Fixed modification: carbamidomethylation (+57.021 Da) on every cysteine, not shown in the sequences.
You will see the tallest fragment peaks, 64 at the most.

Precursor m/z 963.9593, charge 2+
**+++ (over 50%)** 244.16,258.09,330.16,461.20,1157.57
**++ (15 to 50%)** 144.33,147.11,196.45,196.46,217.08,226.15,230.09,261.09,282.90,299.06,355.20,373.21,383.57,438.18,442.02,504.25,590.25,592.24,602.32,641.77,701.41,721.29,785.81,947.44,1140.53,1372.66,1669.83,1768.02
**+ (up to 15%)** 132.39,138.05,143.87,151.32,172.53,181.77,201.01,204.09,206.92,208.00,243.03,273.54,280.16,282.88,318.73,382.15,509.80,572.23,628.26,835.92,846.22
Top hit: PCPTVSQPICANGNNAVK, 0.90
Elemental formula: C79H131N25O27S2 | Precursor error: -2.4 ppm | Matched intensity: 26%
Peak identities: 147.11 [y1] | 230.09 [a2] | 258.09 [b2] | 438.18 [b4-H2O] | 602.32 [y6] | 947.44 [y9] | 1157.57 [y11] | 1372.66 [y13] | 1669.83 [y16]

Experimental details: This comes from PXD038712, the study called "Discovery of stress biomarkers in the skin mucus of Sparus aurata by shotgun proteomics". In terms of species, the sample is from Sparus aurata. Sample conditions: material: skin mucus; treatment: hypoxia. Proteins were cut into peptides with trypsin. The experiment used Q Exactive as its mass spectrometer.